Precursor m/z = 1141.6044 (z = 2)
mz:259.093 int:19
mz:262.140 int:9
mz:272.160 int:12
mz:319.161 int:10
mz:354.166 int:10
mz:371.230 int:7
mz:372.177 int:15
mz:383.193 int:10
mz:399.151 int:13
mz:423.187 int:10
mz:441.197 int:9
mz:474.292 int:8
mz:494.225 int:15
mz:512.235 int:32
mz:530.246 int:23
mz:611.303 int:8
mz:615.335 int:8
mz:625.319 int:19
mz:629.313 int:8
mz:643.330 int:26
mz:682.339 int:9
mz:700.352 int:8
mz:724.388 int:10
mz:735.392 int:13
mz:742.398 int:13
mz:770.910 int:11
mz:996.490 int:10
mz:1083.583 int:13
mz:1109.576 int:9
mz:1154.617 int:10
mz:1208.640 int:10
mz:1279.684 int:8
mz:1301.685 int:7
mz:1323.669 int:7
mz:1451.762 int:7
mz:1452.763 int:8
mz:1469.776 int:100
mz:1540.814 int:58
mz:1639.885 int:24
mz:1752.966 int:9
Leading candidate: EELSALVAPAFAH[Carbamidomethyl]TSQVLVDK
Confidence: medium
Marked peaks: 259.093 b2+, 262.140 y2+, 272.160 internal-LSA, 354.166 b3-H2O+, 371.230 internal-SALV, 372.177 b3+, 441.197 b4-H2O+, 474.292 y4+, 512.235 b5-H2O+, 530.246 b5+, 615.335 a6+, 625.319 b6-H2O+, 643.330 b6+, 724.388 b7-H2O+, 735.392 y13++, 742.398 b7+, 770.910 y14++, 1083.583 y9+, 1154.617 y10+, 1301.685 y11+, 1451.762 y13-H2O+, 1452.763 y13-H2O+ M+1, 1469.776 y13+, 1540.814 y14+, 1639.885 y15+, 1752.966 y16+

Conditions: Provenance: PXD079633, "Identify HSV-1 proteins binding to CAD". The sample was prepared from Homo sapiens. Conditions of this sample: strain: HEK293T; material: cell lysate; genotype: overexpression of Flag-tagged CAD; treatment: HSV-1 infection. Protease for the digest: trypsin. Setup: Q Exactive, HCD.